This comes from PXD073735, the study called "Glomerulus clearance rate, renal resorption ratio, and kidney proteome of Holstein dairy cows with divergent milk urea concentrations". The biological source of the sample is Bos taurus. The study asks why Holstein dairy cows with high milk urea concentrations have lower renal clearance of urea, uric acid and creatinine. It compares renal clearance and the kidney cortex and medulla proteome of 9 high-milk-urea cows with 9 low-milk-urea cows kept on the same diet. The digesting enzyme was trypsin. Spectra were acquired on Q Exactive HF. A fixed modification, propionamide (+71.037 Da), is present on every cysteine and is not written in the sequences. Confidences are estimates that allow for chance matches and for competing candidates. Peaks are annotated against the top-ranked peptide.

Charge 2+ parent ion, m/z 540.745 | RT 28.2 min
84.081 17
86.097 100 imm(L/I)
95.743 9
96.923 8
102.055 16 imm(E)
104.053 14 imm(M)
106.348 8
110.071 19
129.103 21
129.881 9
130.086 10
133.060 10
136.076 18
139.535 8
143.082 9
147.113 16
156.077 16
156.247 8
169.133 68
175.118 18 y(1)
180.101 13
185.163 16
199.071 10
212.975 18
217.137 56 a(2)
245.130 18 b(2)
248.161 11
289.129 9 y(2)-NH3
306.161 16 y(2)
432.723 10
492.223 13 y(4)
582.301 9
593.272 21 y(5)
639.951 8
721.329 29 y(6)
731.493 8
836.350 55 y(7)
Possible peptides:
1. LMDQTGEMR, probability 99%
Modifications: none
Molecular formula: C42H73N13O16S2
Calculated monoisotopic mass: 1079.4740 Da
Backbone bonds with an ion: 6 of 8
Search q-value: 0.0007
Measured neutral mass: 1079.475 Da
Cleavage: one end was not made by the enzyme
Residues whose order the peaks leave open: L1-M2, G6-E7